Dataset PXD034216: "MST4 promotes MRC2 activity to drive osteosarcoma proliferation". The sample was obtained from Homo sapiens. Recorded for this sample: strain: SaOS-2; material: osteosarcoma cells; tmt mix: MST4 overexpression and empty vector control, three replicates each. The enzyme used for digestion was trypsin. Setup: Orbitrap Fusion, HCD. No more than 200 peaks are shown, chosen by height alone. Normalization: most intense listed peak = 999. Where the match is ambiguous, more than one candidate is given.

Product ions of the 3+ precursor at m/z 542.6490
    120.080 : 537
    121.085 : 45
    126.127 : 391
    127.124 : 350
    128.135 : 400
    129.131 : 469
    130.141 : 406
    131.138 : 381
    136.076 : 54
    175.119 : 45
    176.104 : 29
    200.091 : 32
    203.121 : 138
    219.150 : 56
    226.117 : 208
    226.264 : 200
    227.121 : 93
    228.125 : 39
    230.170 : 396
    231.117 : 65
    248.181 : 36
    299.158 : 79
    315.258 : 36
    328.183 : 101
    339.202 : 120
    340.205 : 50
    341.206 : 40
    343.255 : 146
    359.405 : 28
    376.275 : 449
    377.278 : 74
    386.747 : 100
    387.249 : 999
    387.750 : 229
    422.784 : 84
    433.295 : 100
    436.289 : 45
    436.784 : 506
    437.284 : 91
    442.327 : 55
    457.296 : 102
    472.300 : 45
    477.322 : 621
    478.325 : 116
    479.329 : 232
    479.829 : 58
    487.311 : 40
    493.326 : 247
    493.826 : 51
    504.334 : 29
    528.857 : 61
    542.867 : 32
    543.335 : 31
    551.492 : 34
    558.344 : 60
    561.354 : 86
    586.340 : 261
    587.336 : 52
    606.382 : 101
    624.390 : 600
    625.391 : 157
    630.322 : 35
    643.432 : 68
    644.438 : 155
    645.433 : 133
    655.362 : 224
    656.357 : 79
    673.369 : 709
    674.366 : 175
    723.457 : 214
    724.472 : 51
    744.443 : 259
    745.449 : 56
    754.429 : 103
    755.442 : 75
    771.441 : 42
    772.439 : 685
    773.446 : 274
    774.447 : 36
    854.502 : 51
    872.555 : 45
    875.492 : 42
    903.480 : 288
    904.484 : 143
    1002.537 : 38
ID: [TMT6plex]-LNESVMVFTK[TMT6plex]
Reliability: almost certain, 99%
Formula: C68[13C]8H126N14[15N]2O20S
Theoretical neutral mass: 1624.9264 Da
Precursor error: -0.8 ppm
Bonds covered: 9 of 9
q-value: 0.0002
Taxon: Homo sapiens
Neutral mass: 1624.925 Da
Order not fixed by the main ion series: none
Fragment annotation:
y1: 376.28
y2: 477.32
y3: 624.39
y4: 723.46
y5: 854.50
b1: 343.26
b2: 457.30
b3: 586.34
b4: 673.37
b5: 772.44
b6: 903.48
b7: 1002.54
y3-H2O: 606.38
b4-H2O: 655.36
b5-H2O: 754.43
a1: 315.26
a3: 558.34
a5: 744.44
VM-CO internal: 203.12
VM internal: 231.12
immonium F: 120.08
whole tag: 230.17
tag reporter: 126.13
tag reporter: 127.12
tag reporter: 128.14
tag reporter: 129.13
tag reporter: 130.14
tag reporter: 131.14
immonium F M+1: 121.09
y1 M+1: 377.28
y2 M+1: 478.33
y3 M+1: 625.39
a5 M+1: 745.45
b5 M+1: 773.45
b5 M+2: 774.45
b6 M+1: 904.48